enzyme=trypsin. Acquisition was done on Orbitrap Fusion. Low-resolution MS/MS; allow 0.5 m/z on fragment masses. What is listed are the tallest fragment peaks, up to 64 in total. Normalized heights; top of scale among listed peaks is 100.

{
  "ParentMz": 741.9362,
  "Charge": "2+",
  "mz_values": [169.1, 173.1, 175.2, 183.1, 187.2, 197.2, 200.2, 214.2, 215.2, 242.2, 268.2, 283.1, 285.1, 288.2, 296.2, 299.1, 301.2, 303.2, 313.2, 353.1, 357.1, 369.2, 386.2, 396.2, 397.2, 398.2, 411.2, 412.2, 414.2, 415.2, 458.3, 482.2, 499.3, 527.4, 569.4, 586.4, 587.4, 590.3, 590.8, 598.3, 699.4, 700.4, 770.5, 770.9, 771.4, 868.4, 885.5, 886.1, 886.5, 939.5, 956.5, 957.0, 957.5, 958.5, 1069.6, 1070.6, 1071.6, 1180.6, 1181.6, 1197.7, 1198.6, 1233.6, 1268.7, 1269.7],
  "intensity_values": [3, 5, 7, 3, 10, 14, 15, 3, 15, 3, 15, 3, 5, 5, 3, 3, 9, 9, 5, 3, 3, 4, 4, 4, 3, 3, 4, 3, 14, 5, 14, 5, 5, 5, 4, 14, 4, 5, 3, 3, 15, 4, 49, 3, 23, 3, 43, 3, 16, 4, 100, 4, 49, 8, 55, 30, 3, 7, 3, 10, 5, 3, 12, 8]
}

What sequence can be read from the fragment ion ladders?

The 2+ precursor ion, m/z 741.9362, has neutral mass 1481.858 Da.

y series read C-terminus first; origin at water plus a proton (19.018):
y1 175.2: +156.2 = R
y2 288.2: +113.0 = L/I
y4 458.3: +170.1 = tentatively A + V, or G + L/I, order unknown
y5 586.4: +128.1 = K/Q
y6 699.4: +113.0 = L/I
y7 770.5: +71.1 = A
y8 885.5: +115.0 = D
y9 956.5: +71.0 = A
y10 1069.6: +113.1 = L/I
y11 1197.7: +128.1 = K/Q
y12 1268.7: +71.0 = A
From the end of the y ladder to the whole peptide (MH+): 214.2 = tentatively D + V, or L/I + T, order unknown

The b series is read from the N-terminus and starts from a proton (1.007):
b2 215.2: +214.2 = tentatively D + V, or L/I + T, order unknown
b4 414.2: +199.0 = tentatively A + K/Q, order unknown
b5 527.4: +113.2 = L/I
b6 598.3: +70.9 = A

So far the sequence reads [gap 214.2]A(K/Q)LADAL(K/Q)[gap 170.1]LR, with masses in place of the unread parts. L = Leu or Ile.

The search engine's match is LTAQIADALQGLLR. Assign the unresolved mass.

Gap 214.2 -> LT (214.132)
Gap 170.1 -> GL (170.106)
Total: 1481.857 Da calculated, 1481.858 Da from the precursor.

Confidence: confident, 99%
Assigned peaks: 956.5 is y(9), 1069.6 is y(10), 770.5 is y(7), 885.5 is y(8), 1070.6 is y(10) isotope, 699.4 is y(6), 268.2 is b(3)-H2O, 215.2 is b(2), 414.2 is b(4), 197.2 is b(2)-H2O, 458.3 is y(4), 586.4 is y(5), 1268.7 is y(12), 1197.7 is y(11), 187.2 is a(2), 1269.7 is y(12) isotope, 175.2 is y(1), 1180.6 is y(11)-NH3, 499.3 is a(5), 1198.6 is y(11) isotope, 527.4 is b(5), 415.2 is b(4) isotope, 288.2 is y(2), 396.2 is b(4)-H2O, 386.2 is a(4), 569.4 is y(5)-NH3, 700.4 is y(6) isotope, 587.4 is y(5) isotope, 939.5 is y(9)-NH3, 868.4 is y(8)-NH3, 1181.6 is y(11)-NH3 isotope, 598.3 is b(6)